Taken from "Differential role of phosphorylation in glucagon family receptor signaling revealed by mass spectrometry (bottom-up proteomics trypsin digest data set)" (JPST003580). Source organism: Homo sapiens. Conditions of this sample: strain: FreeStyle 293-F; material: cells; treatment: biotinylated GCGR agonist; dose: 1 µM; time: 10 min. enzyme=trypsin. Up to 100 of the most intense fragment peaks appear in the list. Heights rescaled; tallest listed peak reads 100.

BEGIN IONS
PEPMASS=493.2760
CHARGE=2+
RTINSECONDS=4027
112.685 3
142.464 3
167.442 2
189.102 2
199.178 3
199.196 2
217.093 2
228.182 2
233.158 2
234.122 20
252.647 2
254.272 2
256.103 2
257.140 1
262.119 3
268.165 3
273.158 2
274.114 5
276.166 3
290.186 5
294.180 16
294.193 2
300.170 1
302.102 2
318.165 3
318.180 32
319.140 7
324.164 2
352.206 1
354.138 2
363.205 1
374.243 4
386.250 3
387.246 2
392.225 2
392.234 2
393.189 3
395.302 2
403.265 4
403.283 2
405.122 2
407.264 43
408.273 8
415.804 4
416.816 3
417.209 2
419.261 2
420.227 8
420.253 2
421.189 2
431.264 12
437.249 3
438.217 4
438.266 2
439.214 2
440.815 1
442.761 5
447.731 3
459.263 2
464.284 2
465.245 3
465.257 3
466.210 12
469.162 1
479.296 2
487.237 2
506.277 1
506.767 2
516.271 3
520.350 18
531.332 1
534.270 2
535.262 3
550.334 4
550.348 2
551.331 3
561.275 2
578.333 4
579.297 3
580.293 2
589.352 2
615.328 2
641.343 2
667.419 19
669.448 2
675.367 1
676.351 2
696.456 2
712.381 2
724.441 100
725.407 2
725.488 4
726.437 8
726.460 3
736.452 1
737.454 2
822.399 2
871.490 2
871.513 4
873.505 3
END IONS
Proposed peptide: (cam)-GFGFILFK, 90%
PTMs: carbamidomethylation on the N-terminus
Calculated mass: 984.5433 Da
Precursor mass error: -5.9 ppm
Explained intensity: 59%
Backbone bonds with an ion: 6 of 7
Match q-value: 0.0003
Protein: Heterogeneous nuclear ribonucleoprotein A/B (HNRNPAB, Q99729)
Organism: Homo sapiens
Precursor neutral mass: 984.537 Da
Assigned peaks: y_2 at 294.180 | y_3 at 407.264 | y_4 at 520.350 | y_5 at 667.419 | y_6 at 724.441 | y_7 at 871.513 | b_2 at 262.119 | b_3 at 319.140 | b_4 at 466.210 | b_5 at 579.297 | b_5-H2O at 561.275 | a_2 at 234.122 | a_4 at 438.217 | internal-GFI at 318.180 | internal-FIL at 374.243 | internal-GFIL at 431.264